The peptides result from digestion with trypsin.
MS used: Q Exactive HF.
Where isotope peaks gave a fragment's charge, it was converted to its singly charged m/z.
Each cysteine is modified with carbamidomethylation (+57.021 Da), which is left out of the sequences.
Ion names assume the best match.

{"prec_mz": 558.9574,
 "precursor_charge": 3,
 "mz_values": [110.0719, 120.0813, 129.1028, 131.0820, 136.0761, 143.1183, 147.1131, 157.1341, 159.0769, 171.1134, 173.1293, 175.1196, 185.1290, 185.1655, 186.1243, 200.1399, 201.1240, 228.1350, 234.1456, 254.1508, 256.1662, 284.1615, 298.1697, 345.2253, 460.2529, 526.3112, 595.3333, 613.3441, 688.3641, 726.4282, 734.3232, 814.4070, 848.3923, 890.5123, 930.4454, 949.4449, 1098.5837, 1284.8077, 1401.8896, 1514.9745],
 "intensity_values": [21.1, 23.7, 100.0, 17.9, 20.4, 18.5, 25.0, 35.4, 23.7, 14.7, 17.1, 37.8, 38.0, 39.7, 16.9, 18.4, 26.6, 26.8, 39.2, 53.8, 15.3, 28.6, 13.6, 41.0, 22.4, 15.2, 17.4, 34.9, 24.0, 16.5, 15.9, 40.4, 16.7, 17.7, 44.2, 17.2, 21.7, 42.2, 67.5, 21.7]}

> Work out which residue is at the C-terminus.
Residue: arginine (R).

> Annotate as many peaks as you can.
175.12 -> y1 | 345.23 -> y3 | 460.25 -> y4 | 688.36 -> y6 | 848.39 -> y7 | 949.44 -> y8 | 526.31 -> b4 | 613.34 -> b5 | 726.43 -> b6 | 595.33 -> b5-H2O | 298.17 -> b5-H2O^2

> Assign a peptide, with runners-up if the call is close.
1. RQIQSLTCEVDGLR [very strong]

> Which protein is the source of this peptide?
Peripherin (Prph, P15331), residues 321 to 334.